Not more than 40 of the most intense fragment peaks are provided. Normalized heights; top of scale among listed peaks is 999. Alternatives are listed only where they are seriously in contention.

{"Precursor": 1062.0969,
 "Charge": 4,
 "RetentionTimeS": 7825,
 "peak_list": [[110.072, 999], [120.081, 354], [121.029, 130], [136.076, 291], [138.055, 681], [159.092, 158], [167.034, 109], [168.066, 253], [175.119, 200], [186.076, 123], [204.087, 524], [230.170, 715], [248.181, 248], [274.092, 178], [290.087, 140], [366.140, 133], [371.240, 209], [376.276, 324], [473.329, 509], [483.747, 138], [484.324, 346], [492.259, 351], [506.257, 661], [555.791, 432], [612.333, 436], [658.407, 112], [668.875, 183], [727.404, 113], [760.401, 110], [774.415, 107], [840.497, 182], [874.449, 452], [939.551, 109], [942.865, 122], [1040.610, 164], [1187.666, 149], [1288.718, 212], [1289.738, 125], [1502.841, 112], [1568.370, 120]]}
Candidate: (+229.16)-TEVSNNHVLIYLDK(+229.16)VTNETLTLTFTVLQDIPVR selected as M+1 0.85
Intensity explained: 58%; Protein: Alpha-2-macroglobulin (A2M, Q7SIH1); Species: Bos taurus
Peaks accounted for: 110.072: Imm-H | 230.170: cleaved tag | 506.257: b7++ | 874.449: b6 | 612.333: b9++ | 555.791: b8++ | 120.081: Imm-F | 484.324: y4 | 136.076: Imm-Y | 1288.718: y11 | 371.240: y3 | 175.119: y1 | 668.875: b10++ | 840.497: y7 | 1040.610: y9 | 1187.666: y10 | 727.404: y6 | 1502.841: y13 | 760.401: b5 | 939.551: y8

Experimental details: Sample: Bos taurus. Sample conditions: material: serum. Proteins were proteolysed with trypsin. MS/MS acquired on Q Exactive.